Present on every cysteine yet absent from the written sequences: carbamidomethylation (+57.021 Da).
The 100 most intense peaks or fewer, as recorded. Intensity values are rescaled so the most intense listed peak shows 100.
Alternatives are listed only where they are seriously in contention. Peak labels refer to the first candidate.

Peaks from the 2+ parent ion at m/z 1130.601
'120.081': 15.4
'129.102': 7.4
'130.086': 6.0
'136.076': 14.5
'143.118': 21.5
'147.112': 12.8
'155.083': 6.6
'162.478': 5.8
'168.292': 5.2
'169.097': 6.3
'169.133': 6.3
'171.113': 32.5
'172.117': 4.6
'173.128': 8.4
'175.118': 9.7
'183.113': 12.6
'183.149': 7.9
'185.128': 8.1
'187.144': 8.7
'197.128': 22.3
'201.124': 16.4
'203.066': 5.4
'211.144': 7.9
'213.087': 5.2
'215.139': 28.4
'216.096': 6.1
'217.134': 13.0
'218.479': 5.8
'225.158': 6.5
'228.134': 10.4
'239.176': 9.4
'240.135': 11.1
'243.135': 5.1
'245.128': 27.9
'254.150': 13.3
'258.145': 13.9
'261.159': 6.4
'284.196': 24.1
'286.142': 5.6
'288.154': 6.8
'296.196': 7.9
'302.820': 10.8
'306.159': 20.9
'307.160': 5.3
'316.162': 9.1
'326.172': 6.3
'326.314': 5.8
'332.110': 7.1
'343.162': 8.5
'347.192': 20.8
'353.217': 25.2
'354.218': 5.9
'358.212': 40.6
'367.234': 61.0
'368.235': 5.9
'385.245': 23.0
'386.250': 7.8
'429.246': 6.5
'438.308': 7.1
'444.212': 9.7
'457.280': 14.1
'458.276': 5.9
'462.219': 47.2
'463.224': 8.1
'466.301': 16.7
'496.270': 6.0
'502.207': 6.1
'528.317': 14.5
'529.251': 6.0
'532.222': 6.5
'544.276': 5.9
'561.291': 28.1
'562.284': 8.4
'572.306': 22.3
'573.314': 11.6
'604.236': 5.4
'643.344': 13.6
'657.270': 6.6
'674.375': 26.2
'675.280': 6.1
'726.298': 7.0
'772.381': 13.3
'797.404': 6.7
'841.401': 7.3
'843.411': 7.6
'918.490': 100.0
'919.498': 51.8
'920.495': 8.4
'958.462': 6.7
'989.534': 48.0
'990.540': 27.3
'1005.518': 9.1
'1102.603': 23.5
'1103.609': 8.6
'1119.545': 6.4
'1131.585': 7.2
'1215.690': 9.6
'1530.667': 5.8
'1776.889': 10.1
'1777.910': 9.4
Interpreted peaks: 147.112 = y1 | 347.192 = y3 | 462.219 = y4 | 561.291 = y5 | 674.375 = y6 | 918.490 = y8 | 989.534 = y9 | 1102.603 = y10 | 1215.690 = y11 | 1776.889 = y16 | 171.113 = b2 | 284.196 = b3 | 385.245 = b4 | 129.102 = y1-18 | 130.086 = y1-17 | 258.145 = y2-18 | 444.212 = y4-18 | 367.234 = b4-18 | 466.301 = b5-18 | 797.404 = b8-18 | 143.118 = a2 | 169.097 = internal AP | 173.128 = internal TV-28 | 183.113 = internal TV-18 | 185.128 = internal LA | 187.144 = internal LT-28 | 197.128 = internal LT-18 | 201.124 = internal TV | 203.066 = internal SD | 215.139 = internal LT | 217.134 = internal PF-28 | 243.135 = internal EL | 245.128 = internal PF | 261.159 = internal FL | 286.142 = internal VDA | 288.154 = internal TVS | 332.110 = internal SDE | 358.212 = internal PFL | 457.280 = internal PFLV | 572.306 = internal PFLVD | 643.344 = internal PFLVDA | 120.081 = immonium F | 172.117 = b2 M+1 | 368.235 = b4-18 M+1 | 386.250 = b4 M+1 | 463.224 = y4 M+1 | 573.314 = internal PFLVD M+1 | 919.498 = y8 M+1 | 920.495 = y8 M+2 | 990.540 = y9 M+1 | 1103.609 = y10 M+1
Putative peptide: GLLTVSDETELLAPFLVDAEK
Assignment confidence: 99%
Alternative assignments: none in contention
Elemental formula: C102H166N22O35
Theoretical neutral mass: 2259.1886 Da
Intensity explained: 71%
Cleavages seen: 13 of 20
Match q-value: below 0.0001
Organism: Proteus mirabilis
Observed mass: 2259.187 Da
Residues the ladder does not order: G1-L2, S6-E10, P14-F15, A19-E20

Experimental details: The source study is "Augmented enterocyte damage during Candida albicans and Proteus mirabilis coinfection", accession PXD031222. The study covers Candida albicans and Proteus mirabilis HI4320. Sample conditions: strain: HI4320; medium: KBM cell culture medium; treatment: none (unconditioned medium); time: 5 h. The digest was prepared with trypsin. Source instrument: Q Exactive HF.